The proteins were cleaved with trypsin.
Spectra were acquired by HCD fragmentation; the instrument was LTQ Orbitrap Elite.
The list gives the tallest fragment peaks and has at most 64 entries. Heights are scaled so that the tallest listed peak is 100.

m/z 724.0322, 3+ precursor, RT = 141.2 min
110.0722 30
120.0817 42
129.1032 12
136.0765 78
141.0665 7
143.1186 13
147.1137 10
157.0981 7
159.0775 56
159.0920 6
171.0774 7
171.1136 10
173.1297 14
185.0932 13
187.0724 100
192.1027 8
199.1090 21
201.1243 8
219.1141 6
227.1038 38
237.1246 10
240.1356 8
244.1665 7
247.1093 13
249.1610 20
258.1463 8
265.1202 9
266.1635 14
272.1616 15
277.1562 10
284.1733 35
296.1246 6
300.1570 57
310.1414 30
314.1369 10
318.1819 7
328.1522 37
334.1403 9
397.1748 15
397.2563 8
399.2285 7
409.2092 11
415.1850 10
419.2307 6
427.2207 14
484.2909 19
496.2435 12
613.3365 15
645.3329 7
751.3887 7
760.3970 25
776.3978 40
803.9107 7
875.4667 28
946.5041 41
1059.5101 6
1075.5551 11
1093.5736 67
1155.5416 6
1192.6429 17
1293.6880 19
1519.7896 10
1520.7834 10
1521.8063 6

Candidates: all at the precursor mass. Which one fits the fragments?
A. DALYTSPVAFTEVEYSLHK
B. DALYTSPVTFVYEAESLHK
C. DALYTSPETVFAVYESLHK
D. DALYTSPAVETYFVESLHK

Pick C, DALYTSPETVFAVYESLHK. Tally of matched b and y ions: 11 for A, 11 for B, 16 for C and 10 for D.

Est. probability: 99%
Annotated peaks: imm H = 110.07, imm F = 120.08, y1-H2O = 129.10, imm Y = 136.08, int(AV-CO) = 143.12, y1 = 147.11, int(SP-CO) = 157.10, a2 = 159.08, int(AV) = 171.11, int(TV-CO) = 173.13, int(SP) = 185.09, b2 = 187.07, int(PE-CO) = 199.11, int(TV) = 201.12, int(FA) = 219.11, int(PE) = 227.10, int(YT-CO) = 237.12, int(YT-H2O) = 247.11, int(LY-CO) = 249.16, int(YT) = 265.12, y2-H2O = 266.16, a3 = 272.16, int(LY) = 277.16, y2 = 284.17, int(SPE-H2O) = 296.12, b3 = 300.16, int(PET-H2O) = 310.14, int(SPE) = 314.14, int(VFA) = 318.18, int(PET) = 328.15, y3 = 397.26, int(TSPE) = 415.19, int(TVFA) = 419.23, int(PETV) = 427.22, y4 = 484.29, y5 = 613.34, y13-H2O++ = 751.39, y13++ = 760.40, y6 = 776.40, y14++ = 803.91, y7 = 875.47, y8 = 946.50, b10-H2O = 1059.51, y9-H2O = 1075.56, y9 = 1093.57, y10 = 1192.64, y11 = 1293.69, y13 = 1519.79, y13 iso1 = 1520.78